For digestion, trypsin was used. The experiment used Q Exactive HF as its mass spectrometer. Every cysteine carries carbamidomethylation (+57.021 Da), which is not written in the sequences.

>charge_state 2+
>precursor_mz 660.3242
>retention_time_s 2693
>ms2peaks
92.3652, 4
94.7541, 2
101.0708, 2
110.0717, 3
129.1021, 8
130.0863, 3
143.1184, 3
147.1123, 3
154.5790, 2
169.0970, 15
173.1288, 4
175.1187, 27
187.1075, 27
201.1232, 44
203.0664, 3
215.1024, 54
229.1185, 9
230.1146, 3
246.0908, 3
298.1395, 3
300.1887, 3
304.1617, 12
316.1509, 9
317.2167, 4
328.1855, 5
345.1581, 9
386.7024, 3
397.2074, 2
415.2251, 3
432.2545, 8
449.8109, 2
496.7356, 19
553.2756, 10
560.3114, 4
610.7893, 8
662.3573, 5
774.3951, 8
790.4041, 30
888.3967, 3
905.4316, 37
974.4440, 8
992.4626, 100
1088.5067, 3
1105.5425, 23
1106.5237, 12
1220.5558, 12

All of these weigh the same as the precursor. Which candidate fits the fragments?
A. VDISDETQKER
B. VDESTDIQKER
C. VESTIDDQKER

Best fit: A

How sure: 0.99
Assigned peaks: 101.0708 immonium Q, 173.1288 int IS-CO, 175.1187 y1, 187.1075 a2, 201.1232 int IS, 203.0664 int SD, 215.1024 b2, 229.1185 int DI, 230.1146 int TQ, 298.1395 int DIS-H2O, 300.1887 a3, 304.1617 y2, 316.1509 int DIS, 328.1855 b3, 386.7024 y6-H2O++, 397.2074 b4-H2O, 432.2545 y3, 496.7356 y8++, 553.2756 y9++, 560.3114 y4, 610.7893 y10++, 790.4041 y6, 888.3967 b8, 905.4316 y7, 974.4440 y8-H2O, 992.4626 y8, 1088.5067 y9-NH3, 1105.5425 y9